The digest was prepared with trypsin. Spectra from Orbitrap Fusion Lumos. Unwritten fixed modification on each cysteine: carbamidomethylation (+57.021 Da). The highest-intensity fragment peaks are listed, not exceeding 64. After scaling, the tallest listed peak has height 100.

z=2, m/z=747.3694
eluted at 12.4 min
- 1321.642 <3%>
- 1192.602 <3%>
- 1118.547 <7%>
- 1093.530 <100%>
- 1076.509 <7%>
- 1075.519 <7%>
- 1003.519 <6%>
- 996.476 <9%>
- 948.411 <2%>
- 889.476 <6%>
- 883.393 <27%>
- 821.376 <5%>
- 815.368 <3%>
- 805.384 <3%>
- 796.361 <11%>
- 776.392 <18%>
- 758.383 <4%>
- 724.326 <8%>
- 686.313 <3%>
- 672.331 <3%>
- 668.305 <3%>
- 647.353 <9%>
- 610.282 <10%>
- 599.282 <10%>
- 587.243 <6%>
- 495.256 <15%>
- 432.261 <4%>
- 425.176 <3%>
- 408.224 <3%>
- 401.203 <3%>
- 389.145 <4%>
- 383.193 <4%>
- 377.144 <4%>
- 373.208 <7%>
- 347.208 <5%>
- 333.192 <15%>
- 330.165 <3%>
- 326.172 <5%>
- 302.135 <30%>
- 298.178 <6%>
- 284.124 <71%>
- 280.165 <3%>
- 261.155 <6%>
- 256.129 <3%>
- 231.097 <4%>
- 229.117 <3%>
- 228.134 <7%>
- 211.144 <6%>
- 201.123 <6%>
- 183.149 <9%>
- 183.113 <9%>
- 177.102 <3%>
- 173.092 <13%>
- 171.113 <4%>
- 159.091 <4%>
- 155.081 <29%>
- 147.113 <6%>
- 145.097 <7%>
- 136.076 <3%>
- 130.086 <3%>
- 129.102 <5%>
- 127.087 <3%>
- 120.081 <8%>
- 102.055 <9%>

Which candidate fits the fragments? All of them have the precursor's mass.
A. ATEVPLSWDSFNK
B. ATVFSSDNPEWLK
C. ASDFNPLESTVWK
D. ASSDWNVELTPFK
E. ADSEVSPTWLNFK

Answer A: ATEVPLSWDSFNK.

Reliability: confident
Ion assignments:
- 102.055: Imm-E
- 120.081: Imm-F
- 129.102: y1-18
- 130.086: y1-17
- 145.097: a2
- 147.113: y1
- 155.081: b2-18
- 159.091: Imm-W
- 173.092: b2
- 183.113: LS-18 internal
- 183.149: PL-28 internal
- 201.123: LS internal
- 211.144: PL internal
- 229.117: EV internal
- 231.097: TE internal
- 261.155: y2
- 280.165: PLS-18 internal
- 284.124: b3-18
- 298.178: PLS internal
- 302.135: b3
- 326.172: EVP internal
- 330.165: TEV internal
- 373.208: a4
- 383.193: b4-18
- 389.145: SWD internal
- 401.203: b4
- 408.224: y3
- 495.256: y4
- 599.282: PLSWD internal
- 610.282: y5
- 686.313: PLSWDS internal
- 796.361: y6
- 883.393: y7
- 996.476: y8
- 1075.519: y9-18
- 1076.509: y9-17
- 1093.530: y9
- 1192.602: y10
- 1321.642: y11